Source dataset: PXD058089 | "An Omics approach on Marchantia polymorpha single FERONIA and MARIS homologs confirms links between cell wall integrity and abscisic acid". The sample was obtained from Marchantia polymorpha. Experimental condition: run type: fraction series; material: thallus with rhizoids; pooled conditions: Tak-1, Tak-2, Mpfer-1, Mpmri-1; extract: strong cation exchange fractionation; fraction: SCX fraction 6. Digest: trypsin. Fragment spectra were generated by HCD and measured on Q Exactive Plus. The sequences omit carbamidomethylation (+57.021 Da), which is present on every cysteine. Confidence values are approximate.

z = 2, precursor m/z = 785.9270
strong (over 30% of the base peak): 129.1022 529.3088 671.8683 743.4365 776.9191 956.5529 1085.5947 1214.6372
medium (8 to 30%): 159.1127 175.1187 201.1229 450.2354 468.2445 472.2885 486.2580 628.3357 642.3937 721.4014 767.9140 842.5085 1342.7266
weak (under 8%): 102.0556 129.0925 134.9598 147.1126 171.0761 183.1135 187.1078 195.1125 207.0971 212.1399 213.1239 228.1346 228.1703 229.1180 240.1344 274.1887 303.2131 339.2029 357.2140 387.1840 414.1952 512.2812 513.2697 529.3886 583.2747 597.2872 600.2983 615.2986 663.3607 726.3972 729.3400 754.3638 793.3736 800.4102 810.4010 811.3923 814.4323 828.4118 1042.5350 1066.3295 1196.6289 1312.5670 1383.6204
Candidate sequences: {"EVKEENVTLGPTVR": "very high, 99%"}
Modified residues: none; Formula: C67H115N19O24; Theoretical neutral mass: 1569.8362 Da; Precursor error: +2.0 ppm; Intensity explained: 75%; Organism: Marchantia polymorpha; Stretches of unproven order: none
Assigned peaks:
102.0556  a1
175.1187  y1
201.1229  a2
228.1703  int VK
229.1180  b2
274.1887  y2
339.2029  b3-H2O
357.2140  b3
387.1840  int KEE
468.2445  b4-H2O
472.2885  y4
486.2580  b4
512.2812  y5-NH3
529.3088  y5
597.2872  b5-H2O
615.2986  b5
642.3937  y6
663.3607  y12-NH3(2+)
671.8683  y12(2+)
721.4014  y13(2+)
729.3400  b6
743.4365  y7
776.9191  p-H2O(2+)
800.4102  a7
810.4010  b7-H2O
811.3923  b7-NH3
828.4118  b7
842.5085  y8
956.5529  y9
1042.5350  b9
1085.5947  y10
1196.6289  b11
1214.6372  y11
1342.7266  y12